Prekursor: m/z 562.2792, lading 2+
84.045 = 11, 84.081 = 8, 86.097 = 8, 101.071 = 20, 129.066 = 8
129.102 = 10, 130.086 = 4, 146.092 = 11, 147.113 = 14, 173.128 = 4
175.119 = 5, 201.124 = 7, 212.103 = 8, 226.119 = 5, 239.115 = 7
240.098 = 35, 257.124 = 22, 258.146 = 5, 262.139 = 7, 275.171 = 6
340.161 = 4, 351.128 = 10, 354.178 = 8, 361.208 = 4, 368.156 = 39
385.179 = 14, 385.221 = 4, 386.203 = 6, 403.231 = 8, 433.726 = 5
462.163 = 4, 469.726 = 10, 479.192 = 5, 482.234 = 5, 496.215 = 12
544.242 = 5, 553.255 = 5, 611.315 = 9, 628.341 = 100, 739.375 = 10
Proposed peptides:
1. [Gln->pyro-Glu]-QQQQPQQQK | secure
Modifications: cyclisation to pyroglutamate on the N-terminus | Precursor error: +1.8 ppm | Share of listed intensity explained: 78% | From protein: cGMP-specific 3',5'-cyclic phosphodiesterase (PDE5A, O76074) | Species: Homo sapiens | Neutral mass: 1122.544 Da
Matched peaks:
84.045 = 11 "a1", 84.081 = 8 "K-17 immonium", 86.097 = 8 "?", 101.071 = 20 "Q immonium", 129.066 = 8 "?"
129.102 = 10 "y1-18", 130.086 = 4 "y1-17", 146.092 = 11 "?", 147.113 = 14 "y1", 173.128 = 4 "?"
175.119 = 5 "?", 201.124 = 7 "?", 212.103 = 8 "a2", 226.119 = 5 "QP internal", 239.115 = 7 "?"
240.098 = 35 "b2", 257.124 = 22 "QQ internal", 258.146 = 5 "y2-17", 262.139 = 7 "?", 275.171 = 6 "y2"
340.161 = 4 "a3", 351.128 = 10 "b3-17", 354.178 = 8 "QQP internal", 361.208 = 4 "?", 368.156 = 39 "b3"
385.179 = 14 "?", 385.221 = 4 "y3-18", 386.203 = 6 "y3-17", 403.231 = 8 "y3", 433.726 = 5 "?"
462.163 = 4 "?", 469.726 = 10 "?", 479.192 = 5 "b4-17", 482.234 = 5 "QQQP internal", 496.215 = 12 "b4"
544.242 = 5 "?", 553.255 = 5 "?", 611.315 = 9 "y5-17", 628.341 = 100 "y5", 739.375 = 10 "y6-17"

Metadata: Derived from Homo sapiens. Experimental condition: material: glioblastoma cell line cells. MS/MS fragmentation: HCD.